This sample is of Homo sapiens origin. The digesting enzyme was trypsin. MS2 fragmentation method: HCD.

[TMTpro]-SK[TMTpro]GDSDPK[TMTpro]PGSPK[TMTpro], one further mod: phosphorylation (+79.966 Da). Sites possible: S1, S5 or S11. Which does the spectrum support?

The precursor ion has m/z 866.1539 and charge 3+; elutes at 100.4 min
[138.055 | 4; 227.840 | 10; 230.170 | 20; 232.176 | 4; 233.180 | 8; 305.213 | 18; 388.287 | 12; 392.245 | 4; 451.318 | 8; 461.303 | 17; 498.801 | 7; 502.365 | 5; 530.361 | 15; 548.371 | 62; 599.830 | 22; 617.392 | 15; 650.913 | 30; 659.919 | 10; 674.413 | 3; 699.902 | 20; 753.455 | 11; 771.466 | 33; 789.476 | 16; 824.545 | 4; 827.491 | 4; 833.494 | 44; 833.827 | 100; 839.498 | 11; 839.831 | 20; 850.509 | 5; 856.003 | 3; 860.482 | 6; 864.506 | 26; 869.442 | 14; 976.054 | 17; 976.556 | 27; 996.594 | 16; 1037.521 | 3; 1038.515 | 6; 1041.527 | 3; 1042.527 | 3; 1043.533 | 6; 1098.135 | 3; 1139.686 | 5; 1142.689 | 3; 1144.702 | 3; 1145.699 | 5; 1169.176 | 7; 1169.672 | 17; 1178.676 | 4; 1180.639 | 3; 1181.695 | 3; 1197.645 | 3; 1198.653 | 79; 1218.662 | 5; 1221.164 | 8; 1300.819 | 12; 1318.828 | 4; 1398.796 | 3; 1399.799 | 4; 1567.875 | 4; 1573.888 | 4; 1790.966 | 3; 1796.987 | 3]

Checked against b6++ at 599.830, b8++ at 864.506 and b6+ at 1198.653: S11 fits, no fit for S5. The assignment to S11 agrees with b6++ at 599.830, b8++ at 864.506 and b6+ at 1198.653, while the assignment to S1 does not. Site assignment: S11 ([TMTpro]-SK[TMTpro]GDSDPK[TMTpro]PGS[Phospho]PK[TMTpro]).

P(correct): 99%
Ion assignments: 305.213 is intact tag, 392.245 is b1+, 451.318 is y1+, 498.801 is b4++, 530.361 is y2-H2O+, 548.371 is y2+, 599.830 is b6++, 617.392 is y3-H3PO4+, 650.913 is y7-H3PO4++, 674.413 is y4-H3PO4+, 699.902 is y7++, 771.466 is y5-H3PO4+, 824.545 is b2+, 833.494 is parent-H3PO4+++, 833.827 is parent-H3PO4+++ iso1, 860.482 is parent-NH3+++, 864.506 is b8++, 869.442 is y5+, 976.054 is b11-H3PO4++, 976.556 is b11-H3PO4++ iso1, 996.594 is b4+, 1180.639 is b6-H2O+, 1198.653 is b6+, 1300.819 is y7-H3PO4+, 1398.796 is y7+, 1399.799 is y7+ iso1